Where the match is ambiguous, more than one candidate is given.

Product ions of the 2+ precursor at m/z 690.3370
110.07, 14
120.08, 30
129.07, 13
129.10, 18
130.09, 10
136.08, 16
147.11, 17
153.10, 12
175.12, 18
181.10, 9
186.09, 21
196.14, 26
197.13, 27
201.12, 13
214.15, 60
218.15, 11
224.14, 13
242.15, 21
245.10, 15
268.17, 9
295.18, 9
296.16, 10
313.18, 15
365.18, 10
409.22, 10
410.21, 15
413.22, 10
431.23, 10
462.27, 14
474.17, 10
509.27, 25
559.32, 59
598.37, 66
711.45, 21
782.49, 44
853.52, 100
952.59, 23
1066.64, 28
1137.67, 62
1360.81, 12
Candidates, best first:
#1 PM[Oxidation]NDSLFPPFAK: strong, 95%
Mods: oxidation on M2
Chemical formula: C64H94N14O18S
Matched intensity: 22%
Cleavages seen: 6 of 11
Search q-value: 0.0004
Observed mass: 1378.659 Da
Order not shown by the fragments: P1-M2, N3-D4, S5-F7, P9-F10
Ions assigned:
* 120.08 = imm F
* 129.10 = y1-H2O
* 130.09 = y1-NH3
* 147.11 = y1
* 181.10 = b2-CH4SO
* 201.12 = y2-NH3
* 218.15 = y2
* 245.10 = b2
* 462.27 = y4
* 474.17 = b4
* 559.32 = y5

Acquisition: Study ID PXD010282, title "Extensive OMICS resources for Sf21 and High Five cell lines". Organisms in this study: Spodoptera frugiperda and Trichoplusia ni. Conditions of this sample: strain: Sf21; material: cells; extract: tryptic peptides, high pH reversed-phase prefractionated; method: MaxQuant Andromeda peak list, HCD FTMS. Proteins were digested with trypsin. Fragment m/z values are singly charged equivalents where a charge could be assigned, and as recorded otherwise.